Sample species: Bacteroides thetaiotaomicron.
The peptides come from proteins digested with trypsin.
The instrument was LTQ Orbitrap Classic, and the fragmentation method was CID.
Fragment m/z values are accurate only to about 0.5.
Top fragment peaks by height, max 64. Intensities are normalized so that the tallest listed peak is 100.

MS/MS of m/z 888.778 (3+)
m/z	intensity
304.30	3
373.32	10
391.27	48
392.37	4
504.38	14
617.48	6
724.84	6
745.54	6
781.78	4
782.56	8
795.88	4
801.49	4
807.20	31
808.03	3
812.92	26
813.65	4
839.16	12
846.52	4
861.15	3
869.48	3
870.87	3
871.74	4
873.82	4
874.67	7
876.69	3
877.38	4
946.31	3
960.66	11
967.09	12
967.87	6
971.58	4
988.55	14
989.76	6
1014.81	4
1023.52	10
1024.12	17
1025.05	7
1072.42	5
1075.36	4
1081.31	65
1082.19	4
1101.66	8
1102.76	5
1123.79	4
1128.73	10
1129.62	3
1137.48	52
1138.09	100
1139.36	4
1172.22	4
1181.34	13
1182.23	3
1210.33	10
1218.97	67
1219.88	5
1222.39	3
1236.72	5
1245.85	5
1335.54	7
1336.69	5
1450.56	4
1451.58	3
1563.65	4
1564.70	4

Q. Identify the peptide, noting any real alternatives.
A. DIPGDTSFLEM[+15.9949]LDILNEQLISER
P(correct): 90%
Other candidates: none found

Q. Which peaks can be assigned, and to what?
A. [(304.30, "y2"), (391.27, "y3"), (504.38, "y4"), (617.48, "y5"), (745.54, "y6"), (874.67, "y7"), (988.55, "y8"), (1101.66, "y9"), (1218.97, "y21++"), (782.56, "b14++"), (839.16, "b15++"), (960.66, "b17++"), (1081.31, "b19++"), (1137.48, "b20++"), (1181.34, "b21++"), (1245.85, "b22++"), (971.58, "y8-NH3"), (1128.73, "b20-H2O++"), (1172.22, "b21-H2O++"), (1236.72, "b22-H2O++"), (373.32, "y6++ or y3-H2O"), (392.37, "y3 isotope"), (1102.76, "y9 isotope")]

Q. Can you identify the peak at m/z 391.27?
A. The signal at m/z 391.27 is annotated y3: the last 3 residues (SER), charge 1+.

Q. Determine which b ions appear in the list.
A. b14, b15, b17, b19, b20, b21 and b22.